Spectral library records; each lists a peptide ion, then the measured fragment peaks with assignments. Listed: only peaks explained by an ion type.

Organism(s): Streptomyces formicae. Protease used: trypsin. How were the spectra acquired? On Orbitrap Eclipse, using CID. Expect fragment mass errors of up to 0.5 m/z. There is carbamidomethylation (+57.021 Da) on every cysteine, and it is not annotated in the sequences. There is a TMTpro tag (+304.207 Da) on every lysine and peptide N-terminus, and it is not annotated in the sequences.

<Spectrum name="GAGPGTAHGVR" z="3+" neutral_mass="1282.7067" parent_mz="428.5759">
<moz>234.65 270.11 320.64 322.70 331.21 364.17 373.20 397.75 399.69 422.63 433.32 468.30 469.26 477.33 490.25 491.17 539.28 555.37 640.34 644.34 697.38 727.44 745.39 816.49</moz>
<I>12 6 5 5 19 15 11 16 9 100 5 31 8 11 32 4 13 7 6 7 7 3 4 8</I>
<annotation>"y4 2+" "y5 2+" "y6 2+" "b5 2+" "y3" "b6-H2O 2+" "b6 2+" "y8 2+" "b7-H2O 2+" "prec-H2O 3+" "b2" "y4" "y4 13C" "b8 2+" "b3" "b3 13C" "y5" "b10 2+" "y6" "b5" "y7" "b6-H2O" "b6" "b7"</annotation>
</Spectrum>
Chance of being right: 0.99